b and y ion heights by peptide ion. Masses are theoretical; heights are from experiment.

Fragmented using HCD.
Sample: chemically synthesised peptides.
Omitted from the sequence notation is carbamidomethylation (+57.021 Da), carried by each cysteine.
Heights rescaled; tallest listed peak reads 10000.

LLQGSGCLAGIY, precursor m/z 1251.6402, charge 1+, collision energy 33
m/z: 182.081 | I: 703 | ann: y1
m/z: 227.175 | I: 3074 | ann: b2
m/z: 355.234 | I: 7441 | ann: b3
m/z: 412.255 | I: 1985 | ann: b4
m/z: 423.224 | I: 614 | ann: y4
m/z: 499.287 | I: 2202 | ann: b5
m/z: 556.309 | I: 2876 | ann: b6
m/z: 716.340 | I: 10000 | ann: b7
m/z: 829.424 | I: 3855 | ann: b8
m/z: 900.461 | I: 1879 | ann: b9
m/z: 957.482 | I: 3403 | ann: b10

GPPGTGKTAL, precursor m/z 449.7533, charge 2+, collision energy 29
m/z: 132.102 | I: 235 | ann: y1
m/z: 155.081 | I: 3645 | ann: b2
m/z: 203.139 | I: 109 | ann: y2
m/z: 252.134 | I: 272 | ann: b3
m/z: 298.164 | I: 35 | ann: b7(2+)
m/z: 304.187 | I: 46 | ann: y3
m/z: 309.156 | I: 131 | ann: b4
m/z: 372.716 | I: 738 | ann: y8(2+)
m/z: 384.206 | I: 62 | ann: b9(2+)
m/z: 410.203 | I: 150 | ann: b5
m/z: 421.243 | I: 877 | ann: y9(2+)
m/z: 432.282 | I: 93 | ann: y4
m/z: 467.225 | I: 28 | ann: b6
m/z: 489.303 | I: 376 | ann: y5
m/z: 590.351 | I: 299 | ann: y6
m/z: 595.320 | I: 222 | ann: b7
m/z: 647.372 | I: 1010 | ann: y7
m/z: 696.367 | I: 81 | ann: b8
m/z: 744.425 | I: 10000 | ann: y8
m/z: 767.405 | I: 262 | ann: b9

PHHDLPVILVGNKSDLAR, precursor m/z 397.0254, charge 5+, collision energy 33
m/z: 175.119 | I: 3457 | ann: y1
m/z: 235.119 | I: 1600 | ann: b2
m/z: 244.106 | I: 817 | ann: b4(2+)
m/z: 246.156 | I: 1149 | ann: y2
m/z: 300.648 | I: 1381 | ann: b5(2+)
m/z: 345.201 | I: 1406 | ann: y6(2+)
m/z: 349.174 | I: 8711 | ann: b6(2+)
m/z: 359.240 | I: 4939 | ann: y3
m/z: 372.178 | I: 805 | ann: b3
m/z: 398.709 | I: 2700 | ann: b7(2+)
m/z: 402.222 | I: 1016 | ann: y7(2+)
m/z: 430.733 | I: 5088 | ann: y8(2+)
m/z: 455.251 | I: 483 | ann: b8(2+)
m/z: 474.267 | I: 3174 | ann: y4
m/z: 474.273 | I: 3174 | ann: b13(3+)
m/z: 480.267 | I: 3691 | ann: y9(2+)
m/z: 487.205 | I: 3384 | ann: b4
m/z: 536.809 | I: 450 | ann: y10(2+)
m/z: 561.299 | I: 10000 | ann: y5
m/z: 600.289 | I: 7231 | ann: b5
m/z: 689.394 | I: 2588 | ann: y6
m/z: 697.342 | I: 782 | ann: b6
m/z: 796.410 | I: 5142 | ann: b7
m/z: 803.437 | I: 721 | ann: y7
m/z: 860.458 | I: 2671 | ann: y8
m/z: 909.494 | I: 880 | ann: b8

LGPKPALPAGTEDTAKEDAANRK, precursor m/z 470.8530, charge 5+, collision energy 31
m/z: 147.113 | I: 1685 | ann: y1
m/z: 171.113 | I: 786 | ann: b2
m/z: 209.132 | I: 107 | ann: y3(2+)
m/z: 244.651 | I: 414 | ann: y4(2+)
m/z: 268.166 | I: 182 | ann: b3
m/z: 280.169 | I: 1703 | ann: y5(2+)
m/z: 282.679 | I: 443 | ann: b6(2+)
m/z: 303.214 | I: 328 | ann: y2
m/z: 311.170 | I: 122 | ann: y8(3+)
m/z: 334.849 | I: 144 | ann: y9(3+)
m/z: 337.683 | I: 219 | ann: y6(2+)
m/z: 339.221 | I: 359 | ann: b7(2+)
m/z: 368.532 | I: 1021 | ann: y10(3+)
m/z: 387.747 | I: 189 | ann: b8(2+)
m/z: 396.261 | I: 598 | ann: b4
m/z: 402.204 | I: 680 | ann: y7(2+)
m/z: 406.874 | I: 187 | ann: y11(3+)
m/z: 417.257 | I: 1331 | ann: y3
m/z: 423.266 | I: 136 | ann: b9(2+)
m/z: 449.888 | I: 212 | ann: y12(3+)
m/z: 466.251 | I: 1805 | ann: y8(2+)
m/z: 483.571 | I: 650 | ann: y13(3+)
m/z: 488.294 | I: 1621 | ann: y4
m/z: 501.770 | I: 1486 | ann: y9(2+)
m/z: 502.578 | I: 1130 | ann: y14(3+)
m/z: 526.257 | I: 509 | ann: y15(3+)
m/z: 552.294 | I: 2094 | ann: y10(2+)
m/z: 558.608 | I: 3867 | ann: y16(3+)
m/z: 559.331 | I: 1365 | ann: y5
m/z: 564.350 | I: 10000 | ann: b6
m/z: 609.807 | I: 2419 | ann: y11(2+)
m/z: 674.329 | I: 3303 | ann: y12(2+)
m/z: 677.434 | I: 5552 | ann: b7
m/z: 724.852 | I: 1224 | ann: y13(2+)
m/z: 753.363 | I: 3464 | ann: y14(2+)
m/z: 788.882 | I: 2468 | ann: y15(2+)
m/z: 803.401 | I: 1903 | ann: y7
m/z: 837.408 | I: 148 | ann: y16(2+)
m/z: 931.496 | I: 537 | ann: y8
m/z: 1002.533 | I: 243 | ann: y9

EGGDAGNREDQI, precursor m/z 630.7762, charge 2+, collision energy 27
m/z: 132.102 | I: 2289 | ann: y1
m/z: 187.071 | I: 720 | ann: b2
m/z: 244.093 | I: 2161 | ann: b3
m/z: 260.160 | I: 1892 | ann: y2
m/z: 359.120 | I: 1273 | ann: b4
m/z: 375.187 | I: 754 | ann: y3
m/z: 430.157 | I: 1140 | ann: b5
m/z: 451.720 | I: 486 | ann: y8(2+)
m/z: 501.200 | I: 1155 | ann: b10(2+)
m/z: 537.744 | I: 640 | ann: y10(2+)
m/z: 565.229 | I: 4045 | ann: b11(2+)
m/z: 566.255 | I: 438 | ann: y11(2+)
m/z: 660.331 | I: 1421 | ann: y5
m/z: 757.322 | I: 1494 | ann: b8
m/z: 774.374 | I: 1724 | ann: y6
m/z: 831.396 | I: 10000 | ann: y7
m/z: 886.365 | I: 1863 | ann: b9
m/z: 902.433 | I: 4517 | ann: y8
m/z: 1001.392 | I: 4238 | ann: b10
m/z: 1017.460 | I: 1383 | ann: y9
m/z: 1074.481 | I: 1299 | ann: y10
m/z: 1129.450 | I: 1895 | ann: b11

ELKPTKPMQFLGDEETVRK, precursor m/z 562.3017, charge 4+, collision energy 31
m/z: 147.113 | I: 948 | ann: y1
m/z: 201.645 | I: 103 | ann: y3(2+)
m/z: 243.134 | I: 873 | ann: b2
m/z: 252.169 | I: 2671 | ann: y4(2+)
m/z: 303.214 | I: 1316 | ann: y2
m/z: 316.690 | I: 1448 | ann: y5(2+)
m/z: 371.229 | I: 401 | ann: b3
m/z: 381.211 | I: 3286 | ann: y6(2+)
m/z: 402.282 | I: 2979 | ann: y3
m/z: 438.725 | I: 924 | ann: y7(2+)
m/z: 463.262 | I: 288 | ann: b8(2+)
m/z: 467.235 | I: 1910 | ann: y8(2+)
m/z: 503.330 | I: 9043 | ann: y4
m/z: 517.261 | I: 2355 | ann: y13(3+)
m/z: 523.777 | I: 1620 | ann: y9(2+)
m/z: 527.292 | I: 358 | ann: b9(2+)
m/z: 559.959 | I: 728 | ann: y14(3+)
m/z: 569.329 | I: 282 | ann: b5
m/z: 593.642 | I: 255 | ann: y15(3+)
m/z: 597.312 | I: 2177 | ann: y10(2+)
m/z: 600.826 | I: 423 | ann: b10(2+)
m/z: 625.993 | I: 10000 | ann: y16(3+)
m/z: 632.373 | I: 4990 | ann: y5
m/z: 657.368 | I: 356 | ann: b11(2+)
m/z: 661.341 | I: 1416 | ann: y11(2+)
m/z: 668.691 | I: 1831 | ann: y17(3+)
m/z: 685.879 | I: 290 | ann: b12(2+)
m/z: 697.424 | I: 399 | ann: b6
m/z: 700.698 | I: 281 | ann: b18(3+)
m/z: 706.386 | I: 155 | ann: y18(3+)
m/z: 726.861 | I: 1288 | ann: y12(2+)
m/z: 743.392 | I: 2524 | ann: b13(2+)
m/z: 761.415 | I: 2229 | ann: y6
m/z: 775.388 | I: 4028 | ann: y13(2+)
m/z: 807.913 | I: 472 | ann: b14(2+)
m/z: 839.435 | I: 1121 | ann: y14(2+)
m/z: 872.435 | I: 337 | ann: b15(2+)
m/z: 876.442 | I: 982 | ann: y7
m/z: 889.959 | I: 830 | ann: y15(2+)
m/z: 925.518 | I: 143 | ann: b8
m/z: 933.464 | I: 4871 | ann: y8
m/z: 938.485 | I: 542 | ann: y16(2+)
m/z: 1046.548 | I: 1109 | ann: y9
m/z: 1193.616 | I: 545 | ann: y10

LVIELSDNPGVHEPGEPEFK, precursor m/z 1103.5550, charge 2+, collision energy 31
m/z: 147.113 | I: 603 | ann: y1
m/z: 213.160 | I: 4856 | ann: b2
m/z: 294.181 | I: 3323 | ann: y2
m/z: 326.244 | I: 2004 | ann: b3
m/z: 423.224 | I: 244 | ann: y3
m/z: 455.286 | I: 4531 | ann: b4
m/z: 520.277 | I: 7471 | ann: y4
m/z: 568.370 | I: 1132 | ann: b5
m/z: 649.319 | I: 236 | ann: y5
m/z: 655.403 | I: 259 | ann: b6
m/z: 661.822 | I: 771 | ann: y12(2+)
m/z: 706.341 | I: 448 | ann: y6
m/z: 718.844 | I: 931 | ann: y13(2+)
m/z: 770.429 | I: 800 | ann: b7
m/z: 803.393 | I: 10000 | ann: y7
m/z: 819.873 | I: 342 | ann: y15(2+)
m/z: 876.415 | I: 909 | ann: y16(2+)
m/z: 884.472 | I: 934 | ann: b8
m/z: 932.436 | I: 1973 | ann: y8
m/z: 940.937 | I: 486 | ann: y17(2+)
m/z: 997.479 | I: 1154 | ann: y18(2+)
m/z: 1038.547 | I: 398 | ann: b10
m/z: 1069.495 | I: 2466 | ann: y9
m/z: 1137.615 | I: 356 | ann: b11
m/z: 1168.563 | I: 401 | ann: y10
m/z: 1225.585 | I: 821 | ann: y11
m/z: 1274.674 | I: 900 | ann: b12
m/z: 1322.638 | I: 4033 | ann: y12
m/z: 1403.717 | I: 1973 | ann: b13
m/z: 1436.680 | I: 1006 | ann: y13
m/z: 1551.707 | I: 627 | ann: y14
m/z: 1638.740 | I: 1604 | ann: y15
m/z: 1686.833 | I: 1078 | ann: b16
m/z: 1751.823 | I: 475 | ann: y16

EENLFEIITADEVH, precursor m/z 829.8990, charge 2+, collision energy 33
m/z: 156.077 | I: 9839 | ann: y1
m/z: 255.145 | I: 4246 | ann: y2
m/z: 259.092 | I: 4727 | ann: b2
m/z: 373.135 | I: 10000 | ann: b3
m/z: 384.188 | I: 2251 | ann: y3
m/z: 486.219 | I: 2966 | ann: b4
m/z: 499.215 | I: 3540 | ann: y4
m/z: 570.252 | I: 5347 | ann: y5
m/z: 587.293 | I: 529 | ann: y10(2+)
m/z: 633.288 | I: 1141 | ann: b5
m/z: 671.299 | I: 7593 | ann: y6
m/z: 762.330 | I: 1097 | ann: b6
m/z: 784.384 | I: 6670 | ann: y7
m/z: 875.415 | I: 501 | ann: b7
m/z: 897.468 | I: 3782 | ann: y8
m/z: 1026.510 | I: 4709 | ann: y9
m/z: 1173.579 | I: 4922 | ann: y10
m/z: 1286.663 | I: 600 | ann: y11
m/z: 1400.706 | I: 377 | ann: y12

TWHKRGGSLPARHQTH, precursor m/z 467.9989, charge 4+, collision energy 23
m/z: 129.066 | I: 146 | ann: y2(2+)
m/z: 156.077 | I: 1277 | ann: y1
m/z: 257.124 | I: 187 | ann: y2
m/z: 288.134 | I: 1042 | ann: b2
m/z: 355.198 | I: 163 | ann: b5(2+)
m/z: 385.183 | I: 100 | ann: y3
m/z: 423.720 | I: 151 | ann: y7(2+)
m/z: 425.193 | I: 364 | ann: b3
m/z: 439.569 | I: 500 | ann: y12(3+)
m/z: 449.918 | I: 245 | ann: b12(3+)
m/z: 480.262 | I: 84 | ann: y8(2+)
m/z: 482.268 | I: 1683 | ann: y13(3+)
m/z: 495.604 | I: 238 | ann: b13(3+)
m/z: 512.278 | I: 182 | ann: b9(2+)
m/z: 527.954 | I: 10000 | ann: y14(3+)
m/z: 538.290 | I: 721 | ann: b14(3+)
m/z: 553.288 | I: 98 | ann: b4
m/z: 571.973 | I: 3284 | ann: b15(3+)
m/z: 580.800 | I: 272 | ann: y11(2+)
m/z: 589.980 | I: 641 | ann: y15(3+)
m/z: 806.932 | I: 72 | ann: b14(2+)

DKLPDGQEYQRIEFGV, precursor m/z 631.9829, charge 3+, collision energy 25
m/z: 118.086 | I: 2705 | ann: y1
m/z: 175.108 | I: 6226 | ann: y2
m/z: 244.129 | I: 1697 | ann: b2
m/z: 322.176 | I: 4358 | ann: y3
m/z: 357.213 | I: 2040 | ann: b3
m/z: 377.690 | I: 317 | ann: b7(2+)
m/z: 442.211 | I: 530 | ann: b8(2+)
m/z: 451.219 | I: 423 | ann: y4
m/z: 523.743 | I: 430 | ann: b9(2+)
m/z: 569.293 | I: 591 | ann: b5
m/z: 587.772 | I: 255 | ann: b10(2+)
m/z: 626.314 | I: 764 | ann: b6
m/z: 665.823 | I: 1549 | ann: b11(2+)
m/z: 720.404 | I: 1437 | ann: y6
m/z: 722.365 | I: 2317 | ann: b12(2+)
m/z: 754.373 | I: 905 | ann: b7
m/z: 769.368 | I: 1097 | ann: y13(2+)
m/z: 786.886 | I: 10000 | ann: b13(2+)
m/z: 825.910 | I: 335 | ann: y14(2+)
m/z: 848.462 | I: 1871 | ann: y7
m/z: 860.420 | I: 7207 | ann: b14(2+)
m/z: 883.416 | I: 1655 | ann: b8
m/z: 888.931 | I: 7588 | ann: b15(2+)
m/z: 1011.526 | I: 1587 | ann: y8
m/z: 1140.568 | I: 531 | ann: y9

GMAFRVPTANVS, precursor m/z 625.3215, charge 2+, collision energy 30
m/z: 106.050 | I: 612 | ann: y1
m/z: 189.069 | I: 1001 | ann: b2
m/z: 205.118 | I: 1080 | ann: y2
m/z: 260.106 | I: 530 | ann: b3
m/z: 380.202 | I: 419 | ann: b7(2+)
m/z: 466.245 | I: 623 | ann: b9(2+)
m/z: 523.266 | I: 2074 | ann: b10(2+)
m/z: 563.276 | I: 1011 | ann: b5
m/z: 572.800 | I: 1798 | ann: b11(2+)
m/z: 588.299 | I: 891 | ann: y6
m/z: 596.811 | I: 10000 | ann: y11(2+)
m/z: 662.344 | I: 1700 | ann: b6
m/z: 843.468 | I: 316 | ann: y8
m/z: 860.445 | I: 836 | ann: b8
m/z: 931.482 | I: 2546 | ann: b9
m/z: 990.537 | I: 387 | ann: y9
m/z: 1045.525 | I: 5752 | ann: b10
m/z: 1061.574 | I: 367 | ann: y10

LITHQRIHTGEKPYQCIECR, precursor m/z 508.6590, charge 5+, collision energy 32
m/z: 175.119 | I: 1371 | ann: y1
m/z: 227.175 | I: 1262 | ann: b2
m/z: 335.150 | I: 5508 | ann: y2
m/z: 369.157 | I: 237 | ann: y5(2+)
m/z: 375.224 | I: 260 | ann: b6(2+)
m/z: 429.570 | I: 236 | ann: b11(3+)
m/z: 464.192 | I: 10000 | ann: y3
m/z: 472.269 | I: 245 | ann: b12(3+)
m/z: 500.296 | I: 936 | ann: b8(2+)
m/z: 558.974 | I: 247 | ann: b14(3+)
m/z: 563.244 | I: 676 | ann: y8(2+)
m/z: 577.276 | I: 3557 | ann: y4
m/z: 601.660 | I: 562 | ann: b15(3+)
m/z: 627.292 | I: 638 | ann: y9(2+)
m/z: 643.852 | I: 1180 | ann: b11(2+)
m/z: 655.004 | I: 652 | ann: b16(3+)
m/z: 707.899 | I: 775 | ann: b12(2+)
m/z: 737.307 | I: 3577 | ann: y5
m/z: 738.021 | I: 1356 | ann: y17(3+)
m/z: 770.848 | I: 745 | ann: y12(2+)
m/z: 771.704 | I: 341 | ann: y18(3+)
m/z: 865.365 | I: 1005 | ann: y6
m/z: 1125.482 | I: 1008 | ann: y8